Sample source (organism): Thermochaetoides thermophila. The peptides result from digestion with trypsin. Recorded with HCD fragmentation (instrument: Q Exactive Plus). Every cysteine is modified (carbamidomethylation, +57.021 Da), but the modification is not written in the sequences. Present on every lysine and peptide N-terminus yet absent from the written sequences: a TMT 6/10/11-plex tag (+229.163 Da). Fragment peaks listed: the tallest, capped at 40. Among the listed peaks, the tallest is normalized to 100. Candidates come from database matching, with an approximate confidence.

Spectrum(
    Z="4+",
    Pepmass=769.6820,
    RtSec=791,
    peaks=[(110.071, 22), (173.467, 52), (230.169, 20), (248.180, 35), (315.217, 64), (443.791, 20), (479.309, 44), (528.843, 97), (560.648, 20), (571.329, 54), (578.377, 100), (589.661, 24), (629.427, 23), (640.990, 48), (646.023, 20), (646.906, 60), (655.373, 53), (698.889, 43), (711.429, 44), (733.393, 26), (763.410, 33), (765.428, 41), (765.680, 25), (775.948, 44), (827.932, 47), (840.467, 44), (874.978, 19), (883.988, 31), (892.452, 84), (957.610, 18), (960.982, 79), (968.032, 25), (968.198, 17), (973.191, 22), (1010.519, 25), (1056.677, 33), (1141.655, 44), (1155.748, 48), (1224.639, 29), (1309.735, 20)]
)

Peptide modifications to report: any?
No, there is none to report.

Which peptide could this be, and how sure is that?
* GKELAVVHEEESPAPAQTDKPR	99%

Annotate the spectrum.
| m/z | ion |
|---|---|
| 110.07 | immonium H |
| 230.17 | tag ion |
| 315.22 | y3 2+ |
| 443.79 | b4 2+ |
| 479.31 | b5 2+ |
| 528.84 | b6 2+ |
| 560.65 | b11 3+ |
| 571.33 | y8 2+ |
| 578.38 | b7 2+ |
| 589.66 | b12 3+ |
| 629.43 | y3 |
| 640.99 | y15 3+ |
| 646.91 | b8 2+ |
| 655.37 | y10 2+ |
| 698.89 | y11 2+ |
| 711.43 | b9 2+ |
| 763.41 | y12 2+ |
| 765.43 | precursor-NH3 4+ |
| 765.68 | precursor-NH3 4+ isotope |
| 775.95 | b10 2+ |
| 827.93 | y13 2+ |
| 840.47 | b11 2+ |
| 874.98 | b12-H2O 2+ |
| 883.99 | b12 2+ |
| 892.45 | y14 2+ |
| 957.61 | b5 |
| 960.98 | y15 2+ |
| 968.03 | b14 2+ |
| 1010.52 | y16 2+ |
| 1056.68 | b6 |
| 1141.66 | y8 |
| 1155.75 | b7 |
| 1309.74 | y10 |